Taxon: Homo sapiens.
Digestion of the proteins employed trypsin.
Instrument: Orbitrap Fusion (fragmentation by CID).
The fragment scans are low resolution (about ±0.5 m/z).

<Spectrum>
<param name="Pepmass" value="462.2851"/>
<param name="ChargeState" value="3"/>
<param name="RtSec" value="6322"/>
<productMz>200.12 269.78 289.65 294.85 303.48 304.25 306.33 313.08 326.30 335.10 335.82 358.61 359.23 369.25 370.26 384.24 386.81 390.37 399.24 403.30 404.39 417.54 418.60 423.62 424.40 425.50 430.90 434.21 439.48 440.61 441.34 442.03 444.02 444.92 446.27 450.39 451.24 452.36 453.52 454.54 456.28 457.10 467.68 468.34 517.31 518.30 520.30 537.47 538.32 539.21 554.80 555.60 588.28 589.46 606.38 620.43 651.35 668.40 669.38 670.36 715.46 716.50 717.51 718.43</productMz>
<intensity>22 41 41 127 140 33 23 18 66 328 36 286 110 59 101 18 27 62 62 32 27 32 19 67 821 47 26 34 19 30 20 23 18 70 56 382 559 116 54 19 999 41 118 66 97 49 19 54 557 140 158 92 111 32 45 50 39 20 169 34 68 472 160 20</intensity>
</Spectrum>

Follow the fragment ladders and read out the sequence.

The precursor has m/z 462.2851 and charge 3+, which gives a neutral mass of 1383.833 Da.

Reading the y ions from the C-terminus, with water plus a proton (19.018) as the start:
y1 451.24: +432.22 = K(+304.21)
y2 538.32: +87.08 = S
y3 669.38: +131.06 = M
Gap from the last y ion to MH+: 715.46 = residues left unassigned

b ladder, starting at 1.007 for a proton, read from the N-terminus:
b2 517.31: +516.30 = possibly D + P, or L/I + V, after taking off the terminal +304.21 (order not shown)
b3 588.28: +70.97 = A
b4 716.50: +128.22 = Q
The last b ion falls 650.33 short of MH+ minus water, which corresponds to residues left unassigned

The steps fix [516.30 Da]AQMSK(+304.21), where a mass stands for residues that they leave open.

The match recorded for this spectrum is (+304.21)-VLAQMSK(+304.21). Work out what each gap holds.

Gap 516.30 -> (+304.21)-VL (516.360)
Total: 1383.841 Da calculated, 1383.833 Da from the precursor.

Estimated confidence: near certain
Ion assignments:
294.85,b3++
335.10,y3++
358.61,b4++
399.24,y4++
424.40,b5++
451.24,y1
452.36,y1 M+1
456.28,parent-H2O+++
467.68,b6++
517.31,b2
538.32,y2
539.21,y2 M+1
588.28,b3
589.46,b3 M+1
651.35,y3-H2O
669.38,y3
670.36,y3 M+1
716.50,b4
717.51,b4 M+1